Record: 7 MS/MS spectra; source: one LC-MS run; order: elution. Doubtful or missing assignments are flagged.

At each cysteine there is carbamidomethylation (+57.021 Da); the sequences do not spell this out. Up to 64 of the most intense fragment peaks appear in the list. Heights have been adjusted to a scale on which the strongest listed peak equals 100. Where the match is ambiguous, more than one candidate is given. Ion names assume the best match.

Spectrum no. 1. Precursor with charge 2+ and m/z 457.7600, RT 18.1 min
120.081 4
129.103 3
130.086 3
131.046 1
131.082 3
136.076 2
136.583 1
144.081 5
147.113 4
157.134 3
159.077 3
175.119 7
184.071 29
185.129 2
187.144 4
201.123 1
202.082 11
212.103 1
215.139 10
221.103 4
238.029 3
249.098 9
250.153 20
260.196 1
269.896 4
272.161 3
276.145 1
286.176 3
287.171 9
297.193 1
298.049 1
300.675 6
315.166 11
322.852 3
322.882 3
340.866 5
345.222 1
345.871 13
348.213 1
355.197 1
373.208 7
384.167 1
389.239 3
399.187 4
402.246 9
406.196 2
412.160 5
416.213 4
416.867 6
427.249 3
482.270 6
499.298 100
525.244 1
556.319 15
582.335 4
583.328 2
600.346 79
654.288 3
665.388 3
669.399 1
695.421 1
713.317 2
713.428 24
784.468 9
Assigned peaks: {"175.119": "y1 +R", "345.222": "y3 +GL", "402.246": "y4 +G", "499.298": "y5 +P", "250.153": "y5^2+", "600.346": "y6 +T", "300.675": "y6^2+", "713.428": "y7 +I", "784.468": "y8 +A", "131.046": "b1 +(+43.01)-S", "202.082": "b2 +A", "315.166": "b3 +I", "416.213": "b4 +T", "482.270": "y5-17", "582.335": "y6-18", "695.421": "y7-18", "348.213": "y7-18^2+", "184.071": "b2-18", "287.171": "a3", "157.134": "internal-AI-28", "185.129": "internal-AI", "187.144": "internal-IT-28", "212.103": "internal-PGG", "215.139": "internal-IT", "286.176": "internal-AIT"}
Possible sequences:
1. (+43.01)-SAITPGGLR [90%]

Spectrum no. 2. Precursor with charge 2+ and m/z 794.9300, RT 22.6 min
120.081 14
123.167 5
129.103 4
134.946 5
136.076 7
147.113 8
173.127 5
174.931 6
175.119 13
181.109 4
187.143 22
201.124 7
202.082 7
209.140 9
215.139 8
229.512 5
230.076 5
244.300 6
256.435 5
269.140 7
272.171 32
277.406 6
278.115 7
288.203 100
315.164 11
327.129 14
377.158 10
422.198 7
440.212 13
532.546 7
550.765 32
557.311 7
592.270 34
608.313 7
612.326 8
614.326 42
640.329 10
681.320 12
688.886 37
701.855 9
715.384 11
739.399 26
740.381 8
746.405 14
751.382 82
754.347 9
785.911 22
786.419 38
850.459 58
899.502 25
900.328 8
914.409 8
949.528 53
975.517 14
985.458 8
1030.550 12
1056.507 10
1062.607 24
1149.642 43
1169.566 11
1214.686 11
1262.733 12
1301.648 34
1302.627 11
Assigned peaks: {"175.119": "y1 +R", "288.203": "y2 +L", "557.311": "y5 +PGD", "614.326": "y6 +G", "751.382": "y7 +H", "850.459": "y8 +V", "949.528": "y9 +V", "1062.607": "y10 +L", "1149.642": "y11 +S", "1262.733": "y12 +L", "688.886": "y13^2+ +N", "746.405": "y14^2+ +N(+0.98)", "327.129": "b3 +PN(+0.98)N", "440.212": "b4 +L", "640.329": "b6 +SL", "739.399": "b7 +V", "975.517": "b9 +VH", "1301.648": "b13", "422.198": "b4-18", "785.911": "precursor-18^2+", "786.419": "precursor-17^2+", "173.127": "internal-LS-28", "201.124": "internal-LS", "202.082": "internal-N(+0.98)N-28", "230.076": "internal-N(+0.98)N", "315.164": "internal-NLS"}
Possible sequences:
1. PN(+0.98)NLSLVVHGPGDLR [98%]

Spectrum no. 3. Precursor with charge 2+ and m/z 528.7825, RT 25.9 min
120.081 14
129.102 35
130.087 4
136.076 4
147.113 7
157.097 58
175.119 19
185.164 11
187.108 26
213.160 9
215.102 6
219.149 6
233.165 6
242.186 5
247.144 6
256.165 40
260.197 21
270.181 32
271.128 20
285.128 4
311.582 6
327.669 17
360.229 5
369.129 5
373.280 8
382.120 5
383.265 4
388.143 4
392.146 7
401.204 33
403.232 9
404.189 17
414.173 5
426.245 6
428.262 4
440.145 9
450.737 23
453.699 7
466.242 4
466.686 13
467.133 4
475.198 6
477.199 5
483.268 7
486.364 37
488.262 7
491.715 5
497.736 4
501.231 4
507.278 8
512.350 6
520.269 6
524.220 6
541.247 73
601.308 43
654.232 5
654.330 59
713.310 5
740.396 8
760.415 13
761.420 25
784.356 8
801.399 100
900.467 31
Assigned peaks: {"175.119": "y1 +R", "404.189": "y3 +ND", "541.247": "y4 +H", "271.128": "y4^2+", "654.330": "y5 +L", "327.669": "y5^2+", "801.399": "y6 +F", "401.204": "y6^2+", "900.467": "y7 +V", "450.737": "y7^2+", "157.097": "b1 +(+43.01)-I", "256.165": "b2 +V", "403.232": "b3 +F", "524.220": "y4-17", "129.102": "a1", "520.269": "precursor-17^2+", "219.149": "internal-VF-28", "247.144": "internal-VF", "360.229": "internal-VFL", "120.081": "imm F"}
Possible sequences:
1. (+43.01)-IVFLHNDR [99%]

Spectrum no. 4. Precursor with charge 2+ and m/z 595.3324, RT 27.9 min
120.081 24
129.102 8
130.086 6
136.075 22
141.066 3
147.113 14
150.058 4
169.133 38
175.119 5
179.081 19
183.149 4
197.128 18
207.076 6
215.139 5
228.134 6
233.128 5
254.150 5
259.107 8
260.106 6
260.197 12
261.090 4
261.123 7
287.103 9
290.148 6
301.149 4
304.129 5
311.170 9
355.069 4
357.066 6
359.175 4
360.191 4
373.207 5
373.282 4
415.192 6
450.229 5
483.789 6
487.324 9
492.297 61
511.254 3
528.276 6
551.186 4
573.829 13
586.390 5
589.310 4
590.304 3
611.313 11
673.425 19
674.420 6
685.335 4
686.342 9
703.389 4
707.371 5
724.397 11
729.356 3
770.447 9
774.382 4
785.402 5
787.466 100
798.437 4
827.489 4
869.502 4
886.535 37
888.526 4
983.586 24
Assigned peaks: {"147.113": "y1 +K", "260.197": "y2 +L", "373.282": "y3 +I", "487.324": "y4 +N", "586.390": "y5 +V", "673.425": "y6 +S", "787.466": "y7 +N", "886.535": "y8 +V", "983.586": "y9 +P", "492.297": "y9^2+", "207.076": "b1 +(+43.01)-Y", "304.129": "b2 +P", "129.102": "y1-18", "130.086": "y1-17", "869.502": "y8-17", "483.789": "y9-17^2+", "685.335": "b6-18", "179.081": "a1", "169.133": "internal-PV-28", "197.128": "internal-PV", "228.134": "internal-NI", "301.149": "internal-VNS", "311.170": "internal-PVN", "415.192": "internal-NSVN", "611.313": "internal-PVNSVN", "136.075": "imm Y"}
Possible sequences:
1. (+43.01)-YPVNSVNILK [99%]

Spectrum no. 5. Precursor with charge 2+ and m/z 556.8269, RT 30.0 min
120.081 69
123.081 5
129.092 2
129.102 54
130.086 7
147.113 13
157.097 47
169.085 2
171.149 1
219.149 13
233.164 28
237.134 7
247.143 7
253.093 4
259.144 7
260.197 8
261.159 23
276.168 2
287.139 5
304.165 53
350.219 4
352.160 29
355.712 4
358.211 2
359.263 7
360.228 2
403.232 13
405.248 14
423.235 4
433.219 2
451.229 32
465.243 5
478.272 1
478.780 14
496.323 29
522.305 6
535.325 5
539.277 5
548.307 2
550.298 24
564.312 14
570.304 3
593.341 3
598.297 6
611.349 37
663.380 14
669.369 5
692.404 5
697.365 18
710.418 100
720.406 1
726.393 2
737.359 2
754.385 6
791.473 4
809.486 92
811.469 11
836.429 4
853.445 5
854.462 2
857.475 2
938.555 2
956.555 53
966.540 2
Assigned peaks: {"147.113": "y1 +K", "260.197": "y2 +I", "359.263": "y3 +V", "496.323": "y4 +H", "611.349": "y5 +D", "710.418": "y6 +V", "355.712": "y6^2+", "809.486": "y7 +V", "405.248": "y7^2+", "956.555": "y8 +F", "478.780": "y8^2+", "157.097": "b1 +(+43.01)-L", "304.165": "b2 +F", "403.232": "b3 +V", "754.385": "b6 +VDH", "966.540": "b8 +VI", "130.086": "y1-17", "593.341": "y5-18", "692.404": "y6-18", "791.473": "y7-18", "129.102": "a1", "276.168": "a2", "726.393": "a6", "548.307": "precursor-17^2+", "219.149": "internal-FV-28", "237.134": "internal-HV", "247.143": "internal-FV", "253.093": "internal-DH", "350.219": "internal-HVI", "352.160": "internal-VDH", "451.229": "internal-VVDH", "465.243": "internal-DHVI", "120.081": "imm F"}
Possible sequences:
1. (+43.01)-LFVVDHVIK [99%]

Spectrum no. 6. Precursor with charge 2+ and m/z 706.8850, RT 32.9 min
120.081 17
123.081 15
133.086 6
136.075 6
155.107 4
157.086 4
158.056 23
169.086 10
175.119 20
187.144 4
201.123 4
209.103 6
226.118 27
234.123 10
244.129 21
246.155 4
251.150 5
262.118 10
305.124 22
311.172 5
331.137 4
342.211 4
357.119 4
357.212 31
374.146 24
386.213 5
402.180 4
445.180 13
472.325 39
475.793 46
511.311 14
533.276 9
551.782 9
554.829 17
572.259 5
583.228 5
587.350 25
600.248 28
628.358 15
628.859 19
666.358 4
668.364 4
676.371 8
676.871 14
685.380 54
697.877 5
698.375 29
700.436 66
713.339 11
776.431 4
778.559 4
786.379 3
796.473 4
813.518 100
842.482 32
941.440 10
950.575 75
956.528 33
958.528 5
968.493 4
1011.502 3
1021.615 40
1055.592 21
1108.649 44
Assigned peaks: {"175.119": "y1 +R", "246.155": "y2 +A", "472.325": "y4 +LL", "587.350": "y5 +D", "700.436": "y6 +L", "813.518": "y7 +L", "950.575": "y8 +H", "475.793": "y8^2+", "1021.615": "y9 +A", "511.311": "y9^2+", "1108.649": "y10 +S", "554.829": "y10^2+", "628.358": "y11^2+ +F", "158.056": "b1 +(+43.01)-N", "305.124": "b2 +F", "600.248": "b5 +SAH", "713.339": "b6 +L", "941.440": "b8 +LD", "342.211": "y3-17", "374.146": "b3-18", "445.180": "b4-18", "583.228": "b5-17", "572.259": "a5", "697.877": "precursor-18^2+", "698.375": "precursor-17^2+", "209.103": "internal-AH", "251.150": "internal-HL", "120.081": "imm F", "628.859": "y11^2+ iso1"}
Possible sequences:
1. (+43.01)-NFSAHLLDLLAR [99%]

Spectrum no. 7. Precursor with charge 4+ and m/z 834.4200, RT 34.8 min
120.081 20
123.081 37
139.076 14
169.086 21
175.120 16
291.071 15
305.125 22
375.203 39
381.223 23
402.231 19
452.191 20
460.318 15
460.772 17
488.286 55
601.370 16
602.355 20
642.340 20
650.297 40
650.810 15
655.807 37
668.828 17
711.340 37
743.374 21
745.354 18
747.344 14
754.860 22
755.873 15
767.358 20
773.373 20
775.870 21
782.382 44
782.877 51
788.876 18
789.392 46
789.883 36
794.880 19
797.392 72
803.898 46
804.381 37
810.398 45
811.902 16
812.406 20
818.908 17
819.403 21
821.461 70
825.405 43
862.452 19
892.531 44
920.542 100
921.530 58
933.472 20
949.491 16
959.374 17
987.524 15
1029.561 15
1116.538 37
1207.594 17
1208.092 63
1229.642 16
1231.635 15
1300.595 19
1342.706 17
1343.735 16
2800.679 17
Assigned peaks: {"381.223": "y3 +PHK", "642.340": "y5 +FN", "743.374": "y6 +T", "987.524": "y8 +ML", "1116.538": "y9 +E", "1229.642": "y10 +L", "1342.706": "y11 +L", "773.373": "y20^3+", "1208.092": "y21^2+ +P", "821.461": "b8", "920.542": "b9 +V", "460.772": "b9^2+", "811.902": "b15^2+", "402.231": "b8-18^2+", "120.081": "imm F", "812.406": "b15^2+ iso1"}
Possible sequences:
1. GPRPVQSVVPEMEESGAQ(+0.98)LLLEMLTFNPHK [45%]
2. GPRPVQSVVPEMEESGAQLLLEMLTFNPHK picked at isotope +1 [40%]
Deamidation and a 13C precursor both add about 1 Da.

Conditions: Material from Homo sapiens was analysed. The sample: run type: fraction series; strain: HEK293; material: cells; fraction: 08. Digestion of the proteins employed trypsin. Fragment ions were generated by HCD.